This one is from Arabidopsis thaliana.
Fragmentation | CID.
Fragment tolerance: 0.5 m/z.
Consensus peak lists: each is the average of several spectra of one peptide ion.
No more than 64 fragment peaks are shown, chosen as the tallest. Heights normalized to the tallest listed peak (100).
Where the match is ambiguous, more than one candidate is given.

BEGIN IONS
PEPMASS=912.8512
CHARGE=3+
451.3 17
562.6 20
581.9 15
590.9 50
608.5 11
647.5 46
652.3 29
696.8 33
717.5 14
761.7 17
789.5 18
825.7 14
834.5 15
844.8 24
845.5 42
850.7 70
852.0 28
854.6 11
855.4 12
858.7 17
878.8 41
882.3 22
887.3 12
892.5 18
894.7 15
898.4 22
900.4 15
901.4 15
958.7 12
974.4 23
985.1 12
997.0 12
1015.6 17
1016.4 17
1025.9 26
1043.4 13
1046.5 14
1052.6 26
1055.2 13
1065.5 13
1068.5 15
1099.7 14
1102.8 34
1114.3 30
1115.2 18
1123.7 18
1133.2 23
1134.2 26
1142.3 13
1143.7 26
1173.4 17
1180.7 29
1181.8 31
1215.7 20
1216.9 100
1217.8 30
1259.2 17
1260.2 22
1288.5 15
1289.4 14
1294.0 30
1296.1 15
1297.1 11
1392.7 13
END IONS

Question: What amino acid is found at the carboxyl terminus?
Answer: K, lysine.

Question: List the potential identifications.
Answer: [+304.2054]-SFLSLAEAGLVEISGLGAHEK[+304.2054], almost certain

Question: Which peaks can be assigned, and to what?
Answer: y1 at 451.3; b9(2+) at 590.9; y9(2+) at 608.5; b10(2+) at 647.5; b3 at 652.3; b11(2+) at 696.8; y3 at 717.5; b12(2+) at 761.7; y5 at 845.5; y6 at 958.7; y7 at 1015.6; y18(2+) at 1043.4; b7 at 1052.6; y19(2+) at 1099.7; y8 at 1102.8; b8 at 1123.7; b20(2+) at 1143.7; y20(2+) at 1173.4; b9 at 1180.7; y9 at 1215.7; b11 at 1392.7

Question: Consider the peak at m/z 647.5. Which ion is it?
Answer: The ion at m/z 647.5 is b10(2+), corresponding to the first 10 residues (SFLSLAEAGL), charge 2+.

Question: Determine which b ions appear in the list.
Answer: b3, b7, b8, b9, b10, b11, b12 and b20.

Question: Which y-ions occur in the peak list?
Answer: y1, y3, y5, y6, y7, y8, y9, y18, y19 and y20.